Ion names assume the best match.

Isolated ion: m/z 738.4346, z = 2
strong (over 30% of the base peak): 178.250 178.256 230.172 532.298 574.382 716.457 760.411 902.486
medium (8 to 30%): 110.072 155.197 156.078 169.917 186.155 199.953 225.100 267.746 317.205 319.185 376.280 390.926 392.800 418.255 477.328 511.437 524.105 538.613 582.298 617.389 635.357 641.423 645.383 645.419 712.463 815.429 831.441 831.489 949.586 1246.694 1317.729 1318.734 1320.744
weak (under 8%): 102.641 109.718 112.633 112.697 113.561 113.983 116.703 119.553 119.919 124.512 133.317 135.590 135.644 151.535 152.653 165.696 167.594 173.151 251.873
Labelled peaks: 230.172 intact tag, 317.205 b1, 376.280 y1, 418.255 b2, 477.328 y2, 532.298 b4, 574.382 y3, 617.389 a5, 645.383 b5, 645.419 y4, 716.457 y5, 760.411 b6, 831.441 b7, 831.489 y6, 902.486 b8
Top candidate: (tmt)-STGGLN(deam)AAPTK(tmt) - very strong, 99%
Calculated monoisotopic mass: 1474.8397 Da | Explained intensity: 50% | Backbone bonds with an ion: 9 of 10 | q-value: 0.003 | Source protein: Urocanate reductase (Dhaf_4309, B8FUP4) | Measured neutral mass: 1474.855 Da

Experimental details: Sample origin: Desulfitobacterium hafniense DCB-2. Conditions of this sample: strain: DCB-2; material: cells; extract: OFF-Gel peptide fraction; fraction: 10. Peptides were produced with trypsin as the protease. MS2 spectra: HCD, acquired on Orbitrap Fusion Lumos.